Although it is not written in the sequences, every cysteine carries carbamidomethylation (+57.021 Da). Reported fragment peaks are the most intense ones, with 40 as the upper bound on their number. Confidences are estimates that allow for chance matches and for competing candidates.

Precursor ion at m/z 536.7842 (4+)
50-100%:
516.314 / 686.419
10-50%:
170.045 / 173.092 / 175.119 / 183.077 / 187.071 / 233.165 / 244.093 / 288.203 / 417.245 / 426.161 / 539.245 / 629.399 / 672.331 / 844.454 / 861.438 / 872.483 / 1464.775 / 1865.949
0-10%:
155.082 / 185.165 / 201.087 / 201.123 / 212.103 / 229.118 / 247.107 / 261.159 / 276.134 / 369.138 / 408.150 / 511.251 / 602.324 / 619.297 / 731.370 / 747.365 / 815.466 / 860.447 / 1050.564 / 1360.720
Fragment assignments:
175.119 y1
417.245 y3
516.314 y4
629.399 y5
686.419 y6
Top candidate: FNHSPQRFENTVGLVIER picked at isotope +1
Estimated probability: 0.85
Measured neutral mass: 2143.108 Da (M+1 peak)
Order not shown by the fragments: F1-V12, I16-E17

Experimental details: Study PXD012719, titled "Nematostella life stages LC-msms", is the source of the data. Species sampled: Nematostella vectensis. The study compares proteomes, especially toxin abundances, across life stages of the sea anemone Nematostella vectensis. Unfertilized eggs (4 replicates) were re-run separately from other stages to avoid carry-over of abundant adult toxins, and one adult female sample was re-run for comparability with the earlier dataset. The sample was digested using trypsin. Instrument for these spectra: Q Exactive. Where isotope peaks gave a fragment's charge, it was converted to its singly charged m/z.